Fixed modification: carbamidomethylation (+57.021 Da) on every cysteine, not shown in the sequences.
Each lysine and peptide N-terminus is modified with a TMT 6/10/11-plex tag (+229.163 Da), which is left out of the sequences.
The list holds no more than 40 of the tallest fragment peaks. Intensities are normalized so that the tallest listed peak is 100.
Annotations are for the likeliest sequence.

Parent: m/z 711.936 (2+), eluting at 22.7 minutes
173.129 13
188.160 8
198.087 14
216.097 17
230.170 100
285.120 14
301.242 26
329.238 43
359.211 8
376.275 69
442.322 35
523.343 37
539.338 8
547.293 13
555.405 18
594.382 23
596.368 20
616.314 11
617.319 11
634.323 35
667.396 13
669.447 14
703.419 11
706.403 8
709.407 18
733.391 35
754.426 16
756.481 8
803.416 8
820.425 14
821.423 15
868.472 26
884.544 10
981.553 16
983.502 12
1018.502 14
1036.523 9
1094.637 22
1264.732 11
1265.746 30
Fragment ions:
198.087	internal SAG-H2O
216.097	internal SAG
230.170	whole tag
301.242	a1
329.238	b1
376.275	y1
442.322	b2
539.338	y2
555.405	b3
667.396	y4
669.447	b4
703.419	precursor-NH3++
754.426	y5
756.481	b5
868.472	y6
884.544	b7
981.553	y7
1094.637	y8
Leading candidate: VLINSAGYK
Posterior probability: 99%
Other possibilities: none in contention
Modifications: only the fixed ones | Calculated monoisotopic mass: 1421.8648 Da | Explained intensity: 56% | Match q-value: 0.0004 | Protein: Niban apoptosis regulator 2 (FAM129B, A0A8V1AM04) | Position in protein: 157-165 | Species: Gallus gallus
Looks chimeric with: ETSSVSQSISDADAFK, charge 3, m/z 710.70; its peaks: y2 523.343, b3 547.293, y3 594.382, b4 634.323, y4 709.407, b5 733.391, b6 820.425

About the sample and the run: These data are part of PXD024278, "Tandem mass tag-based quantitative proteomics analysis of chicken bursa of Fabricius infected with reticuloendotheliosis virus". The material is from Gallus gallus. Experimental condition: strain: specific-pathogen-free chicken; material: bursa of Fabricius; fraction: 5. The enzyme used for digestion was trypsin. The mass spectrometer used was Q Exactive Plus, with HCD as the fragmentation method.